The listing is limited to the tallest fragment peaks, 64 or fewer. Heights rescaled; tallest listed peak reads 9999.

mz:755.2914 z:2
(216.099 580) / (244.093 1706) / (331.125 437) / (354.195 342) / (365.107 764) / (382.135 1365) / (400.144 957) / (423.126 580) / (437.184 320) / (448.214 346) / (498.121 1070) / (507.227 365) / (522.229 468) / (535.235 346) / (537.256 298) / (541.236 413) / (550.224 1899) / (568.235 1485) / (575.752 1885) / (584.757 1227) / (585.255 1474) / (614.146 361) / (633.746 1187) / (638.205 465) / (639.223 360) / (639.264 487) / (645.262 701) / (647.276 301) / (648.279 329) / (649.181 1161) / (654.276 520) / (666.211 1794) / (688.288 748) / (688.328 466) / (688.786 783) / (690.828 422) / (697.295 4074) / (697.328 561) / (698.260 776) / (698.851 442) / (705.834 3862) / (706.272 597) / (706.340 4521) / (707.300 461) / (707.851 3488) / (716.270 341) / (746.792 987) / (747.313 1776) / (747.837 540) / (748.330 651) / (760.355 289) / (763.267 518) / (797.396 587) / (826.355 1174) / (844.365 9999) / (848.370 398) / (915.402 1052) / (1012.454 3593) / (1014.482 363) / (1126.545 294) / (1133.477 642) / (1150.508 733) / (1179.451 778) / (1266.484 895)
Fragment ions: 535.235: y5 | 747.313: y7 | 844.365: y8 | 915.402: y9 | 1012.454: y10 | 1179.451: y11 | 1266.484: y12 | 633.746: y12^2 | 698.260: y13^2 | 244.093: b2 | 331.125: b3 | 498.121: b4 | 666.211: b6 | 763.267: b7 | 826.355: y8-H2O | 541.236: y11-H3PO4^2 | 584.757: y12-H3PO4^2 | 400.144: b4-H3PO4 | 568.235: b6-H3PO4 | 649.181: b6-NH3 | 216.099: a2 | 423.126: internal SS(+79.97)PA | 585.255: y12-H3PO4^2+i
Likeliest peptide: NESS(+79.97)PAPPDSDADK
Probability correct: 99%
Modifications: phosphorylation on S4
Chemical formula: C57H89N16O30P
Calculated monoisotopic mass: 1508.5668 Da
Share of listed intensity explained: 48%
Backbone bonds with an ion: 8 of 13
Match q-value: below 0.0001
Protein match: Nonsense-mediated mRNA decay factor SMG8 (SMG8, Q8ND04)
Species: Homo sapiens
Neutral mass: 1508.568 Da

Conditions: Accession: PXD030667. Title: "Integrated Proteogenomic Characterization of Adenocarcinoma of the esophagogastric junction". This sample is of Homo sapiens origin. Digestion was done with trypsin. MS/MS acquired on autoflex.